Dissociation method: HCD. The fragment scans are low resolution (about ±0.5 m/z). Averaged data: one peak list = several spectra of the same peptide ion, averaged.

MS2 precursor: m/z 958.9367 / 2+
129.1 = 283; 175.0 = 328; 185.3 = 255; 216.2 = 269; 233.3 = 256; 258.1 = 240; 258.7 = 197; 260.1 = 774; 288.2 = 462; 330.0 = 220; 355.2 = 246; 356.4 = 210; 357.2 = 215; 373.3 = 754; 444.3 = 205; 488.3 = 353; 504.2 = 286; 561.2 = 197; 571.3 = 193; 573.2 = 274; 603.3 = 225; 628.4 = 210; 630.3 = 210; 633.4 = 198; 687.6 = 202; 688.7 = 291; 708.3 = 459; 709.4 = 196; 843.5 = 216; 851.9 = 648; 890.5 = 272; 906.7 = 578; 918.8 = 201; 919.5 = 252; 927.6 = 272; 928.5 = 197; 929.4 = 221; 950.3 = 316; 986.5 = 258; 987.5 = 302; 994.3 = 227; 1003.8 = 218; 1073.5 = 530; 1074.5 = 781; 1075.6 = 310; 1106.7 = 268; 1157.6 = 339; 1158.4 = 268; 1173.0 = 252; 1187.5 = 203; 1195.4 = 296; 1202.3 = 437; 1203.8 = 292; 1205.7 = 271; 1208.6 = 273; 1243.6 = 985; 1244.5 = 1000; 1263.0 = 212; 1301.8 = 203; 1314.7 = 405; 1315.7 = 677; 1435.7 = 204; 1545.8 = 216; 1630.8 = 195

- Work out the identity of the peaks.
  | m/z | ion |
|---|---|
| 175.0 | y(1) |
| 260.1 | a(2) |
| 288.2 | b(2) |
| 355.2 | y(3)-H2O |
| 357.2 | b(3)-H2O |
| 373.3 | y(3) |
| 488.3 | y(4) |
| 603.3 | b(5) |
| 633.4 | y(5)-H2O |
| 708.3 | y(6) |
| 709.4 | y(6) iso1 |
| 950.3 | precursor-H2O(2+) |
| 986.5 | y(8) |
| 1073.5 | y(9) |
| 1243.6 | y(11) |
| 1314.7 | y(12) |

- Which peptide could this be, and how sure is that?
  TWSDLAGLSYDGYDPTR
Confidence: 0.99

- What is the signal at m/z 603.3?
  The ion b(5) accounts for m/z 603.3: the first 5 residues (TWSDL), charge 1+.